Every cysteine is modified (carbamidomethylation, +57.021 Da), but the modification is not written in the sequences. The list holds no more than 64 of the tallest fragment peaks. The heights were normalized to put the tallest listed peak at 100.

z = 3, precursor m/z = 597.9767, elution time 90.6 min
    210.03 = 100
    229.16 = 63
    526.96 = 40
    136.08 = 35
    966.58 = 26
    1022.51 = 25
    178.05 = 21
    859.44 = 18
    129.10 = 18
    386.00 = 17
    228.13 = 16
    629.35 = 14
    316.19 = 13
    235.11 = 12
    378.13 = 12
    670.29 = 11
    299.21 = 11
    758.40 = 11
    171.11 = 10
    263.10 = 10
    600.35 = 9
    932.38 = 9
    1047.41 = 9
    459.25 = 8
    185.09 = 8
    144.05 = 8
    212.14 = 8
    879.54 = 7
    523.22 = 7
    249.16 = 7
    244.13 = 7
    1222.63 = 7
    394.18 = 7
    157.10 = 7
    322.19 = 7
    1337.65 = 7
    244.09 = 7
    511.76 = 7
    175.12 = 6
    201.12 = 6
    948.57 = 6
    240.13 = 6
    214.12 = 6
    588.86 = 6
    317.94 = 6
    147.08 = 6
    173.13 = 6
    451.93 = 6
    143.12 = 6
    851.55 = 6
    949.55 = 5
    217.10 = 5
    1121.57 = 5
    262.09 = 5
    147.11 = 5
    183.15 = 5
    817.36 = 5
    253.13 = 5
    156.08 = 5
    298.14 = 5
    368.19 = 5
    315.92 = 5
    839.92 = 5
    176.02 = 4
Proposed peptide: IGGVQDTVYTEGLHFR (99%)
PTMs: none
Error: +7.3 ppm
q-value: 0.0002
Residues the ladder does not order: V4-Q5, G12-L13
Peaks accounted for: 136.08 (Imm-Y), 143.12 (a2), 171.11 (b2), 175.12 (y1), 214.12 (int(GGV)), 228.13 (b3), 322.19 (y2), 459.25 (y3), 511.76 (y8^2), 629.35 (y5), 758.40 (y6), 839.92 (y15^2), 859.44 (y7), 1022.51 (y8), 1121.57 (y9), 1222.63 (y10), 1337.65 (y11)

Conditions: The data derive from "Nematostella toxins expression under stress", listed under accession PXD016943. Material from Nematostella vectensis was analysed. Digestion protease: trypsin. Instrument: Q Exactive (fragmentation by HCD).